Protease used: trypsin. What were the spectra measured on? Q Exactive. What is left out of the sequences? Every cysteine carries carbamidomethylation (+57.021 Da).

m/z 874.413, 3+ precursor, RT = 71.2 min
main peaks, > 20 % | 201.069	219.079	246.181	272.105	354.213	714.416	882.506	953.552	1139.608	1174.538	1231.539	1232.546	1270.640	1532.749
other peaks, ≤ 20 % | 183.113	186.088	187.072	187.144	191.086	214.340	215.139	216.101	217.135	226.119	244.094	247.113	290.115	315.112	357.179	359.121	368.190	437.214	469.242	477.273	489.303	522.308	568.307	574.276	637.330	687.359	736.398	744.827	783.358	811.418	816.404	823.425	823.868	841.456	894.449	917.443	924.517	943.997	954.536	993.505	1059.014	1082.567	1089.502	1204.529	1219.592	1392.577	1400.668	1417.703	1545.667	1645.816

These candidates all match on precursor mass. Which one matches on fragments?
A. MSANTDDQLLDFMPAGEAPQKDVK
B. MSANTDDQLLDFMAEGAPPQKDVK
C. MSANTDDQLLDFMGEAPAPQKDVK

Option C, MSANTDDQLLDFMGEAPAPQKDVK.

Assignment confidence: 99%
Assigned peaks: y2 +VK (246.181); y4 +KD (489.303); y6 +PQ (714.416); y8 +PA (882.506); y9 +A (953.552); y9++ (477.273); y10 +E (1082.567); y11 +G (1139.608); y12 +M (1270.640); y13 +F (1417.703); y14 +D (1532.749); y15 +L (1645.816); y15++ (823.425); y17++ +QL (943.997); y19++ +DD (1059.014); b2 +MS (219.079); b3 +A (290.115); b10 (1089.502); b11 +D (1204.529); y13-NH3 (1400.668); b2-H2O (201.069); b3-H2O (272.105); a2 (191.086); int(AN) (186.088); int(GE) (187.072); int(PQ) (226.119); int(DQ) (244.094); int(PQK) (354.213); int(DQL) (357.179); int(DDQ) (359.121); int(PQKD) (469.242); int(PQKDV) (568.307); int(PAPQKD) (637.330)